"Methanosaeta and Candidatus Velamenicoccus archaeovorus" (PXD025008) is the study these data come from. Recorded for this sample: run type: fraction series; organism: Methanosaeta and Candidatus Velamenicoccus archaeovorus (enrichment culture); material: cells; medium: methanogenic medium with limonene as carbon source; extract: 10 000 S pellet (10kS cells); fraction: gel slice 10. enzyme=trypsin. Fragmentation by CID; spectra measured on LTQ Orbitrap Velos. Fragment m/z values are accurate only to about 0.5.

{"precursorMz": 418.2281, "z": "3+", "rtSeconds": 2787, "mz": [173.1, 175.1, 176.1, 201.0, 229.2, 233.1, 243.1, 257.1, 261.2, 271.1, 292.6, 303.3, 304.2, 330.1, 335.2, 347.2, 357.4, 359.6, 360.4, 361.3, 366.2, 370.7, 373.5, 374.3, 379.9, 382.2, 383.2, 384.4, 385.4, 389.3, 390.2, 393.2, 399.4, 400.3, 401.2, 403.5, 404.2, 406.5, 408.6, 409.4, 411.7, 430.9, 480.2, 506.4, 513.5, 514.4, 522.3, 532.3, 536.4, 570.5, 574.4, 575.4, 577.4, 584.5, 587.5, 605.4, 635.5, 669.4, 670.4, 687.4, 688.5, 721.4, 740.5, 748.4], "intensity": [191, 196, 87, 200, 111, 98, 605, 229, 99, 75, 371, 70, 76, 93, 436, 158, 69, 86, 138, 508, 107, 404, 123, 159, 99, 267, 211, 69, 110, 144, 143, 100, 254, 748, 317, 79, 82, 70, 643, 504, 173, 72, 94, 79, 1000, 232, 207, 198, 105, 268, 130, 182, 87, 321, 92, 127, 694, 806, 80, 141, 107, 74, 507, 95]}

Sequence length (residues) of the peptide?
Length: 10 residues.

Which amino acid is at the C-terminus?
Lysine, K.

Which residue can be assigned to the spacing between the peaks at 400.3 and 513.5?
A residue mass of 113.1, that of leucine or isoleucine (L/I), matches the observed gap of 113.2.

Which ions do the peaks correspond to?
y3+	393.2
y4+	522.3
y5+	669.4
y5++	335.2
y6+	740.5
y6++	370.7
b3+	400.3
b4+	513.5
b5+	584.5
b5++	292.6
b6++	366.2
b7++	430.9
b8++	480.2
b6-H2O++	357.4
a2+ or b4++	257.1
b4+ isotope	514.4
y5+ isotope	670.4

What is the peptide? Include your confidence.
  RQDIAFEVFK 0.99